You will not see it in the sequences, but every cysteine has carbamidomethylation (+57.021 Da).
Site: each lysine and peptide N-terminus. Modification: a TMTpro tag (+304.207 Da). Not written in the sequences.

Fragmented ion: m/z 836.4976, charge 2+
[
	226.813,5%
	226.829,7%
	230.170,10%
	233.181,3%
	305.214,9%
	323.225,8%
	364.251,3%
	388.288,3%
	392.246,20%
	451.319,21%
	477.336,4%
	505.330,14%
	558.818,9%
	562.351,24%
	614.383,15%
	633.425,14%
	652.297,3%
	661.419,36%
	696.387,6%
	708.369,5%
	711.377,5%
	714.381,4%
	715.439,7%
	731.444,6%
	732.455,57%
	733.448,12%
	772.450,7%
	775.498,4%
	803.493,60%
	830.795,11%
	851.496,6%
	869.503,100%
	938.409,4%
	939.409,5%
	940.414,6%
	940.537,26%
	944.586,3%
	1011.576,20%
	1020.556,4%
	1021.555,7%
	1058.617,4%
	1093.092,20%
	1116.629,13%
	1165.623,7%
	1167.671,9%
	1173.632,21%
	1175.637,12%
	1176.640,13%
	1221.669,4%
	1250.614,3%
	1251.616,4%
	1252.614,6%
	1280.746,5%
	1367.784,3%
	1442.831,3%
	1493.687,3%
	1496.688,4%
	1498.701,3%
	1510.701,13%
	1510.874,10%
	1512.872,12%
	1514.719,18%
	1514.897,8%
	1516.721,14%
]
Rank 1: SLGVAAPGTYK
Confidence: high
Mods: only the fixed ones | Molecular formula: C64[13C]14H128N14[15N]4O21 | Calculated mass: 1670.9853 Da | Precursor mass error: -2.8 ppm | Share of listed intensity explained: 59% | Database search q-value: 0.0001 | Observed mass: 1670.981 Da
Marked peaks: 305.21 whole tag | 364.25 a1 | 392.25 b1 | 451.32 y1 | 477.34 a2 | 505.33 b2 | 562.35 b3 | 614.38 y2 | 633.43 a4 | 661.42 b4 | 732.46 b5 | 772.45 y4 | 775.50 a6 | 803.49 b6 | 851.50 y5-18 | 869.50 y5 | 940.54 y6 | 1011.58 y7 | 1058.62 b9 | 1167.67 y9 | 1221.67 b10 | 1280.75 y10

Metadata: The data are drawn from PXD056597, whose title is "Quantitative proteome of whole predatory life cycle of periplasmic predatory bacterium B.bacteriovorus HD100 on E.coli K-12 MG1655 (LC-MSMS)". The sample analysed here came from Bdellovibrio bacteriovorus HD100. Sample conditions: strain: HD100 and K-12 MG1655; material: cell pellet; genotype: wild type; medium: Ca/HEPES buffer. Proteins were cut into peptides with trypsin. Run on Orbitrap Fusion Lumos.